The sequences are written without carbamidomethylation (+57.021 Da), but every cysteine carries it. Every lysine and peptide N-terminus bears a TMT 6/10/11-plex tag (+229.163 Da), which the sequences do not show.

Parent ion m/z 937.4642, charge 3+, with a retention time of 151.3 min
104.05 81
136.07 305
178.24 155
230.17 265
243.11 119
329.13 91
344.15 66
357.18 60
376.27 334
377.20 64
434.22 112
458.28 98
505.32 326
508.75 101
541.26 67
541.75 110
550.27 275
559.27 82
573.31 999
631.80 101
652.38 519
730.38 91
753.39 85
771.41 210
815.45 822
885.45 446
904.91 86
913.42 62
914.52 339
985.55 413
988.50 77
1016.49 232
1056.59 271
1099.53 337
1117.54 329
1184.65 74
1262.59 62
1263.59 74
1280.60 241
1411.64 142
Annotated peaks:
m/z 376.27: y1 +K
m/z 505.32: y2 +E
m/z 652.38: y3 +F
m/z 815.45: y4 +Y
m/z 914.52: y5 +V
m/z 985.55: y6 +A
m/z 1056.59: y7 +A
m/z 1184.65: y8 +Q
m/z 458.28: b2 +DL
m/z 573.31: b3 +D
m/z 771.41: b5 +PT
m/z 885.45: b6 +N
m/z 1016.49: b7 +M
m/z 1117.54: b8 +T
m/z 1280.60: b9 +Y
m/z 1411.64: b10 +M
m/z 753.39: b5-H2O
m/z 1099.53: b8-H2O
m/z 1262.59: b9-H2O
m/z 988.50: a7
m/z 243.11: int(NQ)
m/z 344.15: int(TNQ)
m/z 104.05: immonium M
m/z 136.07: immonium Y
m/z 230.17: whole tag
m/z 1263.59: b9-H2O M+1
Top hit: DLDPTNMTYMTNQAAVYFEK
How sure: near certain
Explained intensity: 83%
Backbone bonds with an ion: 16 of 19
Species: Felis catus
Observed mass: 2809.371 Da
Order not shown by the fragments: D1-L2, P4-T5, T11-N12

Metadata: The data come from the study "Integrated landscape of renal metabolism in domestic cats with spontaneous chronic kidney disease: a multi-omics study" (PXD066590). The sample originates from Felis catus. Digest: trypsin. Acquired on Orbitrap Fusion Lumos.